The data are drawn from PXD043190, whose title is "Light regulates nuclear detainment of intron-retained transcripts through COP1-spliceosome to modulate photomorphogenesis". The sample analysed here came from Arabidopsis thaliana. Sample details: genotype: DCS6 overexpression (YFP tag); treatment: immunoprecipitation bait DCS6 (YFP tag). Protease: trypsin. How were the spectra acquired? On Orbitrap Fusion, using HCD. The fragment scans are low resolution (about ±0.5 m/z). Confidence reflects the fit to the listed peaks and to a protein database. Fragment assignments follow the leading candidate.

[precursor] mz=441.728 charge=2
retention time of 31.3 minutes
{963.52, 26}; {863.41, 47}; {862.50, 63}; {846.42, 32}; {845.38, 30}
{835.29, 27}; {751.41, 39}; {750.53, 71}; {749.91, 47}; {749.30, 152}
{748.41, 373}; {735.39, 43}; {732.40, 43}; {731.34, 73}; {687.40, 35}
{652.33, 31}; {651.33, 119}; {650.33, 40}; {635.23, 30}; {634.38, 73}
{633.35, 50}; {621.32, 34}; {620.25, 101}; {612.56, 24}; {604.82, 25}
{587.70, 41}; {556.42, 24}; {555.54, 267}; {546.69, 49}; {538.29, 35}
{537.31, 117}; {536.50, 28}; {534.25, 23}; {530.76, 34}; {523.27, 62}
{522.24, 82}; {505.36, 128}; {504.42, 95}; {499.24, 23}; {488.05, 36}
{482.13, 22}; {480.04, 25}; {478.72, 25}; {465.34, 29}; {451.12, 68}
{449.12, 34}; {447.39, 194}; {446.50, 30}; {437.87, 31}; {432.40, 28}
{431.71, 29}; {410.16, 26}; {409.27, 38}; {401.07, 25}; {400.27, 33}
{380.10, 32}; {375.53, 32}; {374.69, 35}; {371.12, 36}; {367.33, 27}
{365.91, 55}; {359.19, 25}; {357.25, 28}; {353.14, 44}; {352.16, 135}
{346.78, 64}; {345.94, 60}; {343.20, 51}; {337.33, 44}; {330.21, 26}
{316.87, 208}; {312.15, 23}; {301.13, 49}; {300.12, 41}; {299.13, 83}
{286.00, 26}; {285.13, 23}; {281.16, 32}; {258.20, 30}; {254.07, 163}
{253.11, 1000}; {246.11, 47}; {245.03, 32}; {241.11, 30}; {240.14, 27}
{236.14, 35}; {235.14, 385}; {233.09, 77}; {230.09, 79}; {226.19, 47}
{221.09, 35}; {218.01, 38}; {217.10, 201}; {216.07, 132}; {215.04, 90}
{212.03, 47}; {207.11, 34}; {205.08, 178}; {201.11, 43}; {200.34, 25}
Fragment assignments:
  253.11 y2
  235.14 y2-H2O
  205.08 a2
  352.16 y3
  216.07 b2-NH3
  215.04 b2-H2O
  522.24 y5
  233.09 b2
  343.20 b3-H2O
  353.14 y3 M+1
  650.33 y6
ID: MTQAVVPH (prob. 0.99)
Elemental formula: C38H63N11O11S | Calculated monoisotopic mass: 881.4429 Da | Explained intensity: 30% | Bonds covered: 4 of 7 | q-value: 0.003 | Order not shown by the fragments: M1-T2, A4-V5, P7-H8